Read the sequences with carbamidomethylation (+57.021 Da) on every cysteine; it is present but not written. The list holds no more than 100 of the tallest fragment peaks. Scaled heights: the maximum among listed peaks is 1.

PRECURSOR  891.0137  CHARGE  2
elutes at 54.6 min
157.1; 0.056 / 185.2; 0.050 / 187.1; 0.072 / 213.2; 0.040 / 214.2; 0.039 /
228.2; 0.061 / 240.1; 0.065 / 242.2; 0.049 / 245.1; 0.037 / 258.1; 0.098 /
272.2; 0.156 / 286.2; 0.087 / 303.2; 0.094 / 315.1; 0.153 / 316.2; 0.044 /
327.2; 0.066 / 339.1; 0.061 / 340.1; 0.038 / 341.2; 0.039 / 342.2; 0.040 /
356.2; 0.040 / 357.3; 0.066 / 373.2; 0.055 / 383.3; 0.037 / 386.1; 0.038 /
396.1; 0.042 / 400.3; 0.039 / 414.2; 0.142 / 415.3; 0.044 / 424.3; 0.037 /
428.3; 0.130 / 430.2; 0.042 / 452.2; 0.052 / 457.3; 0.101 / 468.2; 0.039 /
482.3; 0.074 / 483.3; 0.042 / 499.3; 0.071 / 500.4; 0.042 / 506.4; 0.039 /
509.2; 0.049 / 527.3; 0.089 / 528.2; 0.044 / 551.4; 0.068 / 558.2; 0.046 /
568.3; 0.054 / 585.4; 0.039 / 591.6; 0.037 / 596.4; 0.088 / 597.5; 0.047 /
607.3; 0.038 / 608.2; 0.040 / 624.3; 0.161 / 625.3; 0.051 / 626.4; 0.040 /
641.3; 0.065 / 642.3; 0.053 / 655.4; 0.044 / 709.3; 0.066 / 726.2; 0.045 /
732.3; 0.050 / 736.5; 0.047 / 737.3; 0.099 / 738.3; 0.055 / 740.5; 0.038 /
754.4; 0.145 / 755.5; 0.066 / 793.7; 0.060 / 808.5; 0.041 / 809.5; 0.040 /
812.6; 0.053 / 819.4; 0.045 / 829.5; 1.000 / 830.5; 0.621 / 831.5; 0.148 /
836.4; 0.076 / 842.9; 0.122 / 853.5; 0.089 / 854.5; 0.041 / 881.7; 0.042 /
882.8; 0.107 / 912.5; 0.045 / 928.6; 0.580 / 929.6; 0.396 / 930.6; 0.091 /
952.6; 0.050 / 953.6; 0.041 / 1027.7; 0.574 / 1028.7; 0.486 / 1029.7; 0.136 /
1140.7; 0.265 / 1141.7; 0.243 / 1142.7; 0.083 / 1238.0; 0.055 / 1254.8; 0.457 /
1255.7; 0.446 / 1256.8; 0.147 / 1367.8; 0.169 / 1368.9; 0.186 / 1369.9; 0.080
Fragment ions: 272.2 is y2 +PR; 400.3 is y3 +K; 457.3 is y4 +G; 585.4 is y5 +Q; 732.3 is y6 +F; 829.5 is y7 +P; 928.6 is y8 +V; 1027.7 is y9 +V; 1140.7 is y10 +L; 1254.8 is y11 +N; 1367.8 is y12 +L; 286.2 is b3 +VGE; 414.2 is b4 +Q; 527.3 is b5 +L; 641.3 is b6 +N; 754.4 is b7 +L; 853.5 is b8 +V; 952.6 is b9 +V; 383.3 is y3-NH3; 509.2 is b5-H2O; 624.3 is b6-NH3; 736.5 is b7-H2O; 737.3 is b7-NH3; 836.4 is b8-NH3; 258.1 is a3; 499.3 is a5; 415.3 is b4 13C; 625.3 is b6-NH3 13C; 738.3 is b7-NH3 13C; 755.5 is b7 13C; 830.5 is y7 13C; 854.5 is b8 13C; 929.6 is y8 13C; 1255.7 is y11 13C
Likeliest peptide: VGEQLNLVVPFQGKPR, 0.90
Monoisotopic mass: 1779.9996 Da | Intensity explained: 58% | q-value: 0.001

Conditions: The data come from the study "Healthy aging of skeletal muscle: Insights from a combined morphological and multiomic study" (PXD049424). The sample material stems from Homo sapiens. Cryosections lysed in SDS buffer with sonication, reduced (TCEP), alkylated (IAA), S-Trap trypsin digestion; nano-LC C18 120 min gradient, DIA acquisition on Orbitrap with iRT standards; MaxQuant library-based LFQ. Digestion: trypsin. Instrument: Orbitrap Fusion Lumos (fragmentation by HCD). Low-resolution MS/MS; allow 0.5 m/z on fragment masses.